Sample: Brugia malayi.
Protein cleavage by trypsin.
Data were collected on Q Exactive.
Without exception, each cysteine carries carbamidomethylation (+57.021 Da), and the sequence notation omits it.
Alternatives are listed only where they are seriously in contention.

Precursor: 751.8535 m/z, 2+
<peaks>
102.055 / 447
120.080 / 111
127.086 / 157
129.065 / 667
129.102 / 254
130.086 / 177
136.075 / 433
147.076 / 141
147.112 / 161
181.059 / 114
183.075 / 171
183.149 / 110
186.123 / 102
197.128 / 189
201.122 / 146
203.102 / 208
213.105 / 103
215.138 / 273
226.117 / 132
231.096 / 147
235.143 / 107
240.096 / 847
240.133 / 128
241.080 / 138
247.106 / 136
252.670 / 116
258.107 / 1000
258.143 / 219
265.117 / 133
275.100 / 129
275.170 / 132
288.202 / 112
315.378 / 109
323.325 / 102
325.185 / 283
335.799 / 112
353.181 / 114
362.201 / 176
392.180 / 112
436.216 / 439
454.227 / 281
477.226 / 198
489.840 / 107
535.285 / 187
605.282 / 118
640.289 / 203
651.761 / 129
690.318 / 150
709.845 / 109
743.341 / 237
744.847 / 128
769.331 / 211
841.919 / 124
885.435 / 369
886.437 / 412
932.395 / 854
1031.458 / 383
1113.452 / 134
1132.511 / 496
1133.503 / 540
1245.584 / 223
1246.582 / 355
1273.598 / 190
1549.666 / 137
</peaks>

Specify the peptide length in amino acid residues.
It contains 12 residues.

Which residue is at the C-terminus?
Lysine, i.e. K.

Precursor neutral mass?
1501.692 Da, from (m/z − 1.00728) × 2.

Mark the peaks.
147.112 [y1]; 275.170 [y2]; 362.201 [y3]; 477.226 [y4]; 640.289 [y5]; 769.331 [y6]; 932.395 [y7]; 1031.458 [y8]; 1132.511 [y9]; 1245.584 [y10]; 258.107 [b2]; 129.102 [y1-H2O]; 130.086 [y1-NH3]; 258.143 [y2-NH3]; 240.096 [b2-H2O]; 241.080 [b2-NH3]; 353.181 [b3-H2O]; 454.227 [b4-H2O]; 102.055 [a1]; 743.341 [p-NH3++]; 197.128 [IT-H2O internal]; 201.122 [TV internal]; 215.138 [IT internal]; 392.180 [VYE internal]; 136.075 [imm Y]

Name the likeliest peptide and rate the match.
EQITVYEYDSQK (prob. 0.99)

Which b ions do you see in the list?
b2.

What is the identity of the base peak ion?
m/z 258.107 is due to b2, that is, the first 2 residues (EQ), charge 1+.